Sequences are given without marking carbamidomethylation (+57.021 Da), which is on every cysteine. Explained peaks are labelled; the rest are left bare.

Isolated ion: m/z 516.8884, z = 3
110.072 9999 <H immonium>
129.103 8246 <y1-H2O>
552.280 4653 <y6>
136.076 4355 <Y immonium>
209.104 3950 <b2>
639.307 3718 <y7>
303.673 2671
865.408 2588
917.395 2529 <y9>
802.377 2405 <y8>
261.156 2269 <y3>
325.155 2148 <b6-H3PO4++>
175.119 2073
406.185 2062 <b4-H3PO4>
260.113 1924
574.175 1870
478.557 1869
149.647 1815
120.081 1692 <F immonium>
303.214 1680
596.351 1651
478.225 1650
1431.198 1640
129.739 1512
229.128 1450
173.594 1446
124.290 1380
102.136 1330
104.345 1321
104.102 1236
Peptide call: HAS[Phospho]QKDYSSGFGGK
Confidence: 99%
Calculated mass: 1547.6406 Da; Error: +1.8 ppm; Intensity explained: 61%; Protein: Src substrate cortactin (CTTN, Q14247); Residues: 148-161; Organism: Homo sapiens; Neutral mass: 1547.643 Da; Order not fixed by the main ion series: H1-A2, S3-K5, S9-F11, G12-K14

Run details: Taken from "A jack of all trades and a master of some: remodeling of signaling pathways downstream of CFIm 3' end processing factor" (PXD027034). Sample from Homo sapiens. Urea lysis, reduction and alkylation, Lys-C/trypsin digestion, C18 desalting, TMT 6-plex labelling, IMAC phosphopeptide enrichment; nano-LC C18 90 min gradient, Q Exactive HF, top-10 data-dependent acquisition. Conditions of this sample: material: cultured cells (cell line). The mass spectrometer used for acquisition was Q Exactive HF.